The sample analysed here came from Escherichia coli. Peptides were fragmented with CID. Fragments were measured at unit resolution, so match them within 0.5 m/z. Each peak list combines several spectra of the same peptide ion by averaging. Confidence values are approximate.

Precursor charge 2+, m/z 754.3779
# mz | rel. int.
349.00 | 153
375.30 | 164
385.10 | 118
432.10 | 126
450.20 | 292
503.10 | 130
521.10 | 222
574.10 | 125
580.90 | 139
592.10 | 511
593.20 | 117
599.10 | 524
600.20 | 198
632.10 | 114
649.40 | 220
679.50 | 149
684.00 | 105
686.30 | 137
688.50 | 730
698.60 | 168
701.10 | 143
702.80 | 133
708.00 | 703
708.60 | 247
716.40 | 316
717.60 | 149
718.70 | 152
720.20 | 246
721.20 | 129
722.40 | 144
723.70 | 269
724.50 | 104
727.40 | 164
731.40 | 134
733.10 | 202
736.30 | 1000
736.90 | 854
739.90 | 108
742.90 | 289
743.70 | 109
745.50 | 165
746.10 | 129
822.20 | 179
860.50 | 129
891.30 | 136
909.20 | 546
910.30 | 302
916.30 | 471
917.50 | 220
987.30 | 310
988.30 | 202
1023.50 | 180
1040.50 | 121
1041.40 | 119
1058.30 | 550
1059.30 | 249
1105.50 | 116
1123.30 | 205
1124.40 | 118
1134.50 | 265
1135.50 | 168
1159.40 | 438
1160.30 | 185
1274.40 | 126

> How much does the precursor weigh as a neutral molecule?
The neutral mass is 1506.741 Da, from (m/z − 1.00728) × 2.

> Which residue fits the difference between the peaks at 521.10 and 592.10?
The spacing of 71.00 matches alanine (A), whose residue mass is 71.04.

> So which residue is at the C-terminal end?
Glycine (G).

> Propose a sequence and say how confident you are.
LTGITLSTEAATDTGG
Est. probability: 0.99
Could also be: none in contention

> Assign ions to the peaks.
349.00 is y4, 521.10 is y6, 592.10 is y7, 822.20 is y9, 909.20 is y10, 1123.30 is y12, 385.10 is b4, 599.10 is b6, 686.30 is b7, 916.30 is b9, 987.30 is b10, 1058.30 is b11, 1159.40 is b12, 1274.40 is b13, 574.10 is y7-H2O, 593.20 is y7 isotope, 600.20 is b6 isotope, 910.30 is y10 isotope, 988.30 is b10 isotope, 1059.30 is b11 isotope, 1124.40 is y12 isotope, 1160.30 is b12 isotope